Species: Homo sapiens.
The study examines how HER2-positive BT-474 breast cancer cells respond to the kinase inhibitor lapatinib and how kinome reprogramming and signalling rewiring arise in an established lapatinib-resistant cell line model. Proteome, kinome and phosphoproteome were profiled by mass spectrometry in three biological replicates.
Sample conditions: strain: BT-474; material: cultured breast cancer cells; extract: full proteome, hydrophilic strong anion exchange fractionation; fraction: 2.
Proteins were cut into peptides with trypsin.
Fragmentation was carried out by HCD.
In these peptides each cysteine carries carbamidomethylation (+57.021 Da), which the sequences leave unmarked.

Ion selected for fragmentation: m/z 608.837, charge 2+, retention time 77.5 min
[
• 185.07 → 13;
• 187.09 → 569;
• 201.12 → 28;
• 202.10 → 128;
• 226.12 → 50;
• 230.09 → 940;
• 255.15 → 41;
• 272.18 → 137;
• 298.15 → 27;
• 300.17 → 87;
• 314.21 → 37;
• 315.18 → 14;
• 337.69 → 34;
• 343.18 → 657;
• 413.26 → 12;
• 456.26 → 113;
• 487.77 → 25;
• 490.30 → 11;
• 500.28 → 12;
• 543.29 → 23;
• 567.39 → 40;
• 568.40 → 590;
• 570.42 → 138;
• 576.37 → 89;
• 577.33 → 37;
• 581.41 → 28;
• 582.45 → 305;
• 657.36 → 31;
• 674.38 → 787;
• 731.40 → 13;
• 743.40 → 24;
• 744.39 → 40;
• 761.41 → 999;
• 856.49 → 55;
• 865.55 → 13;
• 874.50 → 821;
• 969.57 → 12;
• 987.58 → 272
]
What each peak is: internal LS 201.12, a1 202.10, b1 230.09, internal LLS 314.21, a2 315.18, y6^2+ 337.69, b2 343.18, b3 456.26, y4 490.30, b4 543.29, y5 577.33, y6-NH3 657.36, y6 674.38, y7-H2O 743.40, y7-NH3 744.39, y7 761.41, y8-H2O 856.49, y8 874.50, y9-H2O 969.57, y9 987.58
Likeliest peptide: [+43.0058]-WLLSPSTTLR (99%)
Chemical formula: C55H89N15O16
Intensity explained: 70%
Backbone bonds with an ion: 6 of 9
Protein match: Protein-arginine deiminase type-2 (PADI2, Q9Y2J8)
Protein positions: 69-78
Residues the ladder does not order: T7-R10